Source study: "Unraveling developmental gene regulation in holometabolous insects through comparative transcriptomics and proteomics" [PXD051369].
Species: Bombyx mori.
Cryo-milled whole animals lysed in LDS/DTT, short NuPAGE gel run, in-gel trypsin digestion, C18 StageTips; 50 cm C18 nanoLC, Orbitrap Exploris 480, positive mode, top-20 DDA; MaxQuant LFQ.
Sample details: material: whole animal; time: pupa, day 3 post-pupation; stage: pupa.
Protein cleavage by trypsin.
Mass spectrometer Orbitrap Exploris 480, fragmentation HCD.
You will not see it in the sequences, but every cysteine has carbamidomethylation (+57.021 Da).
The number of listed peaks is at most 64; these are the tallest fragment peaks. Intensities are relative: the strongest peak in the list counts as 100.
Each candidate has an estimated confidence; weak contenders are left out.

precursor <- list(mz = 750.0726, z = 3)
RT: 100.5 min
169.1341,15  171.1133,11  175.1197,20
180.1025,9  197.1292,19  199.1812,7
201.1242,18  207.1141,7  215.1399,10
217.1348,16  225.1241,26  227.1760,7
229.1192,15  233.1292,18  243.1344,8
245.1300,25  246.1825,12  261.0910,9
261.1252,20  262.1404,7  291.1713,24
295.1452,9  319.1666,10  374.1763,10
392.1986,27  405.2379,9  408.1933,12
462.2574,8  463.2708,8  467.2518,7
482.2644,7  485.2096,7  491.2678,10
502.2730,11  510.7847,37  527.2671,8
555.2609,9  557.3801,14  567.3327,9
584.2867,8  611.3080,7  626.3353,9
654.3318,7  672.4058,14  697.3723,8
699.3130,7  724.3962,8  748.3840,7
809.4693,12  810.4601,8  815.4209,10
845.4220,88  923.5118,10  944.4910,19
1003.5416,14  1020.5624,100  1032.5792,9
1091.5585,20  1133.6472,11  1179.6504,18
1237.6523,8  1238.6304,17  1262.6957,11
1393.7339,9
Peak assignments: y1 +R 175.1197, y5 557.3801, y6 +D 672.4058, y7 +H 809.4693, y7(2+) 405.2379, y8 +N 923.5118, y8(2+) 462.2574, y9 +P 1020.5624, y9(2+) 510.7847, y10 +I 1133.6472, y10(2+) 567.3327, y11 +E 1262.6957, y12 +M 1393.7339, y12(2+) 697.3723, y14(2+) +LL 810.4601, y17(2+) +KEE 1003.5416, b2 +(+42.01)-IS 243.1344, y9-NH3(2+) 502.2730, b2-H2O 225.1241, b4-H2O 482.2644, b5-H2O 611.3080, b6-H2O 724.3962, a2 215.1399, LME internal 374.1763
Possible peptides:
#1 (+42.01)-ISKEELLMEIPNHDALVVR	fairly high, 85%
Calculated mass: 2247.1933 Da | Mass error: +1.2 ppm | Backbone bonds with an ion: 11 of 18 | Measured neutral mass: 2247.196 Da | Residues whose order the peaks leave open: I1-S2, K3-E5, A15-V18